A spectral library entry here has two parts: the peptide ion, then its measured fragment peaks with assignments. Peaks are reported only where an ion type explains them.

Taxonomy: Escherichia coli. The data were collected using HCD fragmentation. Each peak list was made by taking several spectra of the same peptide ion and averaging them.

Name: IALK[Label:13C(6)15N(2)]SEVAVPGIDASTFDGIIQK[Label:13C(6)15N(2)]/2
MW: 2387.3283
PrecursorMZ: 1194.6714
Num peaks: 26
101.071 11 imm(Q)
120.081 15 imm(F)
137.116 100 y1-H2O
155.127 10 y1
157.133 15 a2
185.128 44 b2
265.174 11 y2-H2O
266.159 16 y2-NH3
283.185 11 y2
284.196 7 int GII
298.211 12 b3
316.149 18 int SEV
383.191 30 int PGID
396.268 14 y3
434.320 6 b4
452.258 8 int K[Label:13C(6)15N(2)]SEV
454.228 14 int PGIDA
521.352 10 b5
541.261 6 int PGIDAS
566.374 22 y5
650.396 9 b6
681.401 7 y6
749.462 9 b7
820.499 12 b8
919.567 9 b9
1469.769 14 y14
Est. probability: 0.99